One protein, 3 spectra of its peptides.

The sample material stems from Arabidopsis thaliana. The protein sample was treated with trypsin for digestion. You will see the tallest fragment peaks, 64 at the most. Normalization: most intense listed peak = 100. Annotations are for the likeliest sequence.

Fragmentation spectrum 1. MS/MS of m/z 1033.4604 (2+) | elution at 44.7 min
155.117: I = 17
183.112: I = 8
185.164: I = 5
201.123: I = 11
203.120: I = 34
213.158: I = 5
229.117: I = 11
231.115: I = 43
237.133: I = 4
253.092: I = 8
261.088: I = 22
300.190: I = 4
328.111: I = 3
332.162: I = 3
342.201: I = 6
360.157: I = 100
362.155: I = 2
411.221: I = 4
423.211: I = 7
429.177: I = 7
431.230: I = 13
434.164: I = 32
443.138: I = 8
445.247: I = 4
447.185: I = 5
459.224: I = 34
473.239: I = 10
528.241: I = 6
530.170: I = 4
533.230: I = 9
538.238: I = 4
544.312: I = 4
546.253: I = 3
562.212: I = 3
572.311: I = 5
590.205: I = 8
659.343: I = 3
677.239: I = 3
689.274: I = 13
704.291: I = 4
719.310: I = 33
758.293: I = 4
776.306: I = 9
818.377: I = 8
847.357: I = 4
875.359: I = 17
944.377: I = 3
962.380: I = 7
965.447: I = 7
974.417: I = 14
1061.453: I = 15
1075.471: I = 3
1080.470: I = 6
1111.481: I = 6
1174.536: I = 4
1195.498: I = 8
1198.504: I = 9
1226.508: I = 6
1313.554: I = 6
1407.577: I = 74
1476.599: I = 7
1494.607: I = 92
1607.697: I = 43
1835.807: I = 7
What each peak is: 183.11 -> int IS-H2O | 185.16 -> int VI-CO | 201.12 -> int IS | 203.12 -> a2 | 213.16 -> int VI | 229.12 -> int EV | 231.12 -> b2 | 237.13 -> int VH | 253.09 -> int HD | 261.09 -> int ME | 300.19 -> int VIS | 328.11 -> int PDD | 332.16 -> a3 | 342.20 -> int EVI | 360.16 -> b3 | 423.21 -> int WVH | 431.23 -> a4 | 434.16 -> y3 | 443.14 -> int PDDD | 459.22 -> b4 | 473.24 -> int MEVI | 533.23 -> y4 | 538.24 -> int WVHD | 544.31 -> a5 | 572.31 -> b5 | 590.21 -> int PDDDF | 659.34 -> b6 | 689.27 -> int PDDDFV | 704.29 -> y11²⁺ | 719.31 -> y5 | 818.38 -> y6 | 965.45 -> y7 | 1080.47 -> y8 | 1195.50 -> y9 | 1407.58 -> y11 | 1476.60 -> y12-H2O | 1494.61 -> y12 | 1607.70 -> y13 | 1835.81 -> y15
Peptide: VMEVISPDDDFVWVHDY
Match confidence: 0.99

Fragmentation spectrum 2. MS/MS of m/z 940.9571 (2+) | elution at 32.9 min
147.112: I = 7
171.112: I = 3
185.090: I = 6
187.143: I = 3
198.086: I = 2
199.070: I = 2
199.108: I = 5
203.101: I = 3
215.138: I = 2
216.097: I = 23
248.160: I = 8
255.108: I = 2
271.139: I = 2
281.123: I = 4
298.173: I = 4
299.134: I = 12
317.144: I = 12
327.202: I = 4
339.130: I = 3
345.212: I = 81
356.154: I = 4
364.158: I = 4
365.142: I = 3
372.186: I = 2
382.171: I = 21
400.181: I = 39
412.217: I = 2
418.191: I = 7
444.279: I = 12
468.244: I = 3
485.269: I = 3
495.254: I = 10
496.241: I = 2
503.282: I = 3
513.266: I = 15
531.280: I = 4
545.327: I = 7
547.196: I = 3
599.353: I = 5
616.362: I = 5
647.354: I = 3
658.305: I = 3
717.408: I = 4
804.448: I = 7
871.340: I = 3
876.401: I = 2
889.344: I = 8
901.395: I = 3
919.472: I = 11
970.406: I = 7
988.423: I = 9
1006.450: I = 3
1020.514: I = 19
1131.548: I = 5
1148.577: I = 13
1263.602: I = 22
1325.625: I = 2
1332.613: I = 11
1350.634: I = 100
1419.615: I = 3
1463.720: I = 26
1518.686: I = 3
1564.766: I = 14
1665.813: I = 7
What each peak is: 147.11 -> y1 | 171.11 -> int PT-CO | 185.09 -> int TT-H2O | 187.14 -> int TI-CO | 198.09 -> b2-H2O | 199.07 -> b2-NH3 | 199.11 -> int PT | 203.10 -> int TT | 215.14 -> int TI | 216.10 -> b2 | 248.16 -> y2 | 298.17 -> int TVP | 299.13 -> b3-H2O | 317.14 -> b3 | 327.20 -> y3-H2O | 345.21 -> y3 | 400.18 -> b4-H2O | 418.19 -> b4 | 444.28 -> y4 | 503.28 -> a5 | 513.27 -> b5-H2O | 531.28 -> b5 | 545.33 -> y5 | 616.36 -> y6 | 717.41 -> y7 | 804.45 -> y8 | 919.47 -> y9 | 1020.51 -> y10 | 1131.55 -> y11-NH3 | 1148.58 -> y11 | 1263.60 -> y12 | 1332.61 -> y13-H2O | 1350.63 -> y13 | 1419.62 -> b14-H2O | 1463.72 -> y14 | 1518.69 -> b15-H2O | 1564.77 -> y15 | 1665.81 -> y16
Peptide: TNTTISDQTDSTATVPTK
Match confidence: 0.99

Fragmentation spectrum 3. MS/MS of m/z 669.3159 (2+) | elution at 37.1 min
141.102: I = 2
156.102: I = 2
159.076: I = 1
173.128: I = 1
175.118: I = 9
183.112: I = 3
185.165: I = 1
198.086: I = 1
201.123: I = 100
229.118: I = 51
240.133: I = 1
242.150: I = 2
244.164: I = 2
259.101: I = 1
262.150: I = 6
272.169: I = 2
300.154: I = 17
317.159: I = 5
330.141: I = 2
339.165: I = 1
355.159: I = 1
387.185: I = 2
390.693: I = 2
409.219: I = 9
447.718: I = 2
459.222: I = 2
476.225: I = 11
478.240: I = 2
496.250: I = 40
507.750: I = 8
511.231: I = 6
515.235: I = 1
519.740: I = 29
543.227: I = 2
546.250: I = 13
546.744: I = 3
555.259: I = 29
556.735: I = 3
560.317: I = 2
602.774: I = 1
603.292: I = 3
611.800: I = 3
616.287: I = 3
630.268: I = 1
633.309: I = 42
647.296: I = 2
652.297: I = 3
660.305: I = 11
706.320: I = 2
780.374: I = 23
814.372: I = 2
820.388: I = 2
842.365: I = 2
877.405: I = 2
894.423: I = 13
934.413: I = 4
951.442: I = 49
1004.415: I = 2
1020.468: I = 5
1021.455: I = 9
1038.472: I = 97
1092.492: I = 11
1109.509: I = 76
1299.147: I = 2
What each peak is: 159.08 -> int AS | 175.12 -> y1 | 201.12 -> a2 | 229.12 -> b2 | 259.10 -> int SGN | 262.15 -> y2 | 300.15 -> b3 | 330.14 -> int ASGN | 387.19 -> b4 | 390.69 -> y6²⁺ | 409.22 -> y3 | 447.72 -> y7²⁺ | 476.23 -> y8²⁺ | 478.24 -> y4-H2O | 496.25 -> y4 | 511.23 -> y9-NH3²⁺ | 519.74 -> y9²⁺ | 546.25 -> y10-H2O²⁺ | 546.74 -> y10-NH3²⁺ | 555.26 -> y10²⁺ | 603.29 -> y11-NH3²⁺ | 611.80 -> y11²⁺ | 616.29 -> y5-NH3 | 633.31 -> y5 | 660.31 -> precursor-H2O²⁺ | 780.37 -> y6 | 894.42 -> y7 | 934.41 -> y8-NH3 | 951.44 -> y8 | 1020.47 -> y9-H2O | 1021.46 -> y9-NH3 | 1038.47 -> y9 | 1092.49 -> y10-NH3 | 1109.51 -> y10
Peptide: DLASGNFHSFSR
Match confidence: 0.99

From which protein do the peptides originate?
Alpha,alpha-trehalose-phosphate synthase [UDP-forming] 5 (TPS5, O23617).

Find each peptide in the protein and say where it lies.
DLASGNFHSFSR (11-22), VMEVISPDDDFVWVHDY (191-207), TNTTISDQTDSTATVPTK (842-859).

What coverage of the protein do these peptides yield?
47/862 residues (5%).